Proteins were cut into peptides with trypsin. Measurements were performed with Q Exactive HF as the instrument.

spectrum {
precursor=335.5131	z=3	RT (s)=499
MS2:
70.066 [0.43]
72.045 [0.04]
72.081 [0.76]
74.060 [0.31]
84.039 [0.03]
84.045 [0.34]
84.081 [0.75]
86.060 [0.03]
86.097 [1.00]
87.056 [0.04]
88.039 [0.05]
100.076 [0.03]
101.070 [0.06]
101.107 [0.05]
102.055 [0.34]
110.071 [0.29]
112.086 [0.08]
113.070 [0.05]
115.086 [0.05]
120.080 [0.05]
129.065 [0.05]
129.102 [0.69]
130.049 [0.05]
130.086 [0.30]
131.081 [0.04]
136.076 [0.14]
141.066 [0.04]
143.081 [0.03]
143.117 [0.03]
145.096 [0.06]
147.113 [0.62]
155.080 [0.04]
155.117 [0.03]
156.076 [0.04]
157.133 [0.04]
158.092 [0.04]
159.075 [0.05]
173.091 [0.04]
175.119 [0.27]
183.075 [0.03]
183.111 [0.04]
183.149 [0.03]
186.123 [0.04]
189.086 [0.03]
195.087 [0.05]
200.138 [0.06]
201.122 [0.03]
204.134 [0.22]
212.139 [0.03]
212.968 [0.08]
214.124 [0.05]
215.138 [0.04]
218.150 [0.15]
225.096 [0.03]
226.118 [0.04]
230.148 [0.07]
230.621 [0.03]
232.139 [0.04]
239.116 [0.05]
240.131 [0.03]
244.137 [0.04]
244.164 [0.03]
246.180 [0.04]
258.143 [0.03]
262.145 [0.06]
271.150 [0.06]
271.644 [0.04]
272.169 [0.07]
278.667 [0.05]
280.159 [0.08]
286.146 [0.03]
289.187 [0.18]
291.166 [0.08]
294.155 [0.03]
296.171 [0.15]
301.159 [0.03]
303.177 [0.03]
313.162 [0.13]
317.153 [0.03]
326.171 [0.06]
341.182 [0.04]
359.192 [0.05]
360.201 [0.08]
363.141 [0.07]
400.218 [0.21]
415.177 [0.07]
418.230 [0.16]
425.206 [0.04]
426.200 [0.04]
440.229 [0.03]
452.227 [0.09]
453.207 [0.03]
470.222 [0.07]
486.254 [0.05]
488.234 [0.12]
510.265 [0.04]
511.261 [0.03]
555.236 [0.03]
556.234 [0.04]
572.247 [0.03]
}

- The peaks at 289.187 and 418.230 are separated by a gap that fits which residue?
  It works out to 129.043, which fits glutamate (E) (residue mass 129.043).

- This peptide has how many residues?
  Peptide length = 9 residues.

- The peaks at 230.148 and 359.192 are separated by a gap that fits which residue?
  The difference is 129.044, which corresponds to glutamate (E), residue mass 129.043.

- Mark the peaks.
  {"72.081": "immonium V", "74.060": "y1^2", "84.045": "immonium E-H2O", "84.081": "immonium K-NH3", "101.107": "immonium K", "102.055": "immonium E", "129.102": "y1-H2O", "130.086": "y1-NH3", "145.096": "y3^2", "147.113": "y1", "200.138": "y2-H2O", "201.122": "y2-NH3", "212.139": "b2-H2O", "218.150": "y2", "230.148": "b2", "289.187": "y3", "294.155": "b5^2", "341.182": "b3-H2O", "359.192": "b3", "400.218": "y4-H2O", "418.230": "y4", "470.222": "b4-H2O", "486.254": "internal-KEEV", "488.234": "b4"}

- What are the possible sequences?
  TKEEVEAAK
ID confidence: 99%

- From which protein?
  UBX domain-containing protein 4 (UBXN4, Q3ZBU9), residues 286 to 294.